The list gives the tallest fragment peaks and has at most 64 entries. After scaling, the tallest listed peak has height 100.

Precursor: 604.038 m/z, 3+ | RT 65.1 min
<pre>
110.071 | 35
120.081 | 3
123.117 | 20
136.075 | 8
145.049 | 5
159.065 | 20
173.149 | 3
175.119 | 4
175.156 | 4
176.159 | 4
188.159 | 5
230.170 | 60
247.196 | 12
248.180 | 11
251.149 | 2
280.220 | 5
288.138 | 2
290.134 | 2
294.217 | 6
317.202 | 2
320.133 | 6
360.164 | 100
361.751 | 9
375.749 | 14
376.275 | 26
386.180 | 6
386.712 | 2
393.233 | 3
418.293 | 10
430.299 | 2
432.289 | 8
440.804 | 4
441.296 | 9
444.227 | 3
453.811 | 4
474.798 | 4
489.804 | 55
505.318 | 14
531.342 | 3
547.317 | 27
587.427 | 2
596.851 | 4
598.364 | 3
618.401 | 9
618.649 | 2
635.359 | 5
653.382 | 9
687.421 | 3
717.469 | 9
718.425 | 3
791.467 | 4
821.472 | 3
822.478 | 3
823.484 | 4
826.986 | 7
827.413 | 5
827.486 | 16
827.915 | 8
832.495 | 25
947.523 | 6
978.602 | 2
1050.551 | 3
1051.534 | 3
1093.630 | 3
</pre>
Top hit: [TMT6plex]-K[TMT6plex]YLN[Deamidated]DVIEK[TMT6plex]
Assignment confidence: confident, 99%
PTMs: a TMT 6/10/11-plex tag on the N-terminus, a TMT 6/10/11-plex tag on K1, deamidation on N4 and a TMT 6/10/11-plex tag on K9
Formula: C75[13C]12H143N14[15N]3O23
Bonds covered: 8 of 8
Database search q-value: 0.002
Stretches of unproven order: none
Explained peaks:
Imm-Y: 136.075
cleaved tag: 230.170
b1++: 294.217
b2++: 375.749
y1: 376.275
b3++: 432.289
b4++: 489.804
y2: 505.318
b5++: 547.317
b1: 587.427
b6++: 596.851
precursor-NH3+++: 598.364
y3: 618.401
y4: 717.469
y5: 832.495
y6: 947.523
b4: 978.602
b5: 1093.630

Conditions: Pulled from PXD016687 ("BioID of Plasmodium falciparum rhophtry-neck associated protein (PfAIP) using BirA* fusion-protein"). This sample is of Plasmodium falciparum origin. The sample: material: schizont-infected erythrocytes; genotype: PfAIP-2xFKBP-GFP with mCherry-FRB-BirA* ligase; extract: streptavidin enrichment of biotinylated proteins; method: TMT labelling, nanoLC-MS/MS Q Exactive Plus, positive DDA; mixed samples: rapalog-treated and untreated. Digestion protease: trypsin.